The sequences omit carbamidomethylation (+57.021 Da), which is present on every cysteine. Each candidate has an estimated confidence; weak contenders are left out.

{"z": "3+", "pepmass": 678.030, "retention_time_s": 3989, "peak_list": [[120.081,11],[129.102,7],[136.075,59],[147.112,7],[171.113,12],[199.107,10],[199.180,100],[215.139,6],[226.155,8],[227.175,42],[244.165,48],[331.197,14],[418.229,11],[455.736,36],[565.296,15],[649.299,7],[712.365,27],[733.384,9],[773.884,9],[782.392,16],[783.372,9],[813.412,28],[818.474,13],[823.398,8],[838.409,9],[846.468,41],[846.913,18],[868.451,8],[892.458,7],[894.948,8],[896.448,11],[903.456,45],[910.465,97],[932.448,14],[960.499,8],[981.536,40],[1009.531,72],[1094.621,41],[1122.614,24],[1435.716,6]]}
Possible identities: no reliable match
Precursor neutral mass: 2031.068 Da

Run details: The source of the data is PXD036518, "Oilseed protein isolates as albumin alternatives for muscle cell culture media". Alkaline extraction (pH 12.5), acid precipitation (pH 4.5), resolubilization at pH 7.2, 3 kDa ultrafiltration; DTT/IAA, S-trap trypsin digestion; nanoLC C18 100-min gradient, Orbitrap Exploris 480 DDA. Sample conditions: organism: Brassica napus; material: rapeseed protein isolate; extract: alkaline extraction, acid precipitation, soluble at pH 7.2, ultrafiltration 3 kDa. The digest was prepared with trypsin. Instrument and fragmentation method: Orbitrap Exploris 480, HCD.